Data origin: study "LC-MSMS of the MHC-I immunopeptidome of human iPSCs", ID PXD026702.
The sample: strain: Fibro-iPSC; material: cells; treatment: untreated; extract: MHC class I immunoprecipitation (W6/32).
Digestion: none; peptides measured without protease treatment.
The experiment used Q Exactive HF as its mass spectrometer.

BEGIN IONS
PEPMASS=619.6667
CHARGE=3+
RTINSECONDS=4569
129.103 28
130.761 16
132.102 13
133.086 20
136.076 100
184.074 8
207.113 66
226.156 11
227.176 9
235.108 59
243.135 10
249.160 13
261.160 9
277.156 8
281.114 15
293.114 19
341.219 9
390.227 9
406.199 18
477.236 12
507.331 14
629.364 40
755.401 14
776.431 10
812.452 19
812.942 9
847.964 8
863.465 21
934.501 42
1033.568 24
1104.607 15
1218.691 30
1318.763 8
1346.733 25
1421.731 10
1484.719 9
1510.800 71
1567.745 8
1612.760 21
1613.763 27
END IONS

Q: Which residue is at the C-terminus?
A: It is glutamate (E).

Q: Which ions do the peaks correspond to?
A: 629.36 = y5; 776.43 = y6 +F; 863.47 = y7 +S; 934.50 = y8 +A; 1033.57 = y9 +V; 1104.61 = y10 +A; 1346.73 = y12 +EL; 755.40 = y13++ +Y; 235.11 = b2 +YA; 207.11 = a2; 226.16 = internal PK; 243.14 = internal EL; 249.16 = internal IY-CO; 277.16 = internal IY; 293.11 = internal YE; 406.20 = internal IYE; 477.24 = internal AIYE; 136.08 = immonium Y

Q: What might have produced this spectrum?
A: YAIYELAVASFPKKQE - firm

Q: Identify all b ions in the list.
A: b2.

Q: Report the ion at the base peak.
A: The peak at m/z 136.076 belongs to immonium Y, i.e. the immonium ion of tyrosine.

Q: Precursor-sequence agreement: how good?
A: m/z calculated: 619.6646. Resulting error: +3.4 ppm.